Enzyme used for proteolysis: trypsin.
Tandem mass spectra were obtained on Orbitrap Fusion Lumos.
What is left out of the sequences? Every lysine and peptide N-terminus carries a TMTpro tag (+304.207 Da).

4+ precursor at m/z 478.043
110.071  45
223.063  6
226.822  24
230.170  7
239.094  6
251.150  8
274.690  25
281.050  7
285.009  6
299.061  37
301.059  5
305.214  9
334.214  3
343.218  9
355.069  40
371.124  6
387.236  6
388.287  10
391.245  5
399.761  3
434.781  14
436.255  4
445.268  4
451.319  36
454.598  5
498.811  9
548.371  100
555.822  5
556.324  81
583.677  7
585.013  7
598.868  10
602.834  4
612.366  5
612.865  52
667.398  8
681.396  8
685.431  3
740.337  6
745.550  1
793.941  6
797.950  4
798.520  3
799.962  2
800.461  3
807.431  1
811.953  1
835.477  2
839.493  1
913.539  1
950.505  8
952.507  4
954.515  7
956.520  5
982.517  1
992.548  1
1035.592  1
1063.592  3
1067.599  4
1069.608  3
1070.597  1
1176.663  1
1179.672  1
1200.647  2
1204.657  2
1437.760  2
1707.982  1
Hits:
  MKQN(+0.98)LHPK: 50%
  MKQN(+0.98)IHPK: 50%
I/L variants: identical fragment masses.
Neutral mass: 1908.143 Da
Labelled peaks, assuming the first: {"548.371": "y2", "556.324": "b4^2", "612.865": "b5^2", "110.071": "immonium H", "451.319": "y1", "274.690": "y2^2", "434.781": "b2^2", "343.218": "y3^2", "498.811": "b3^2", "305.214": "cleaved tag", "681.396": "b6^2", "251.150": "int(LH)", "391.245": "y4-NH3^2", "454.598": "b6^3", "436.255": "b1", "399.761": "y4^2", "685.431": "y3", "798.520": "y4", "913.539": "y5"}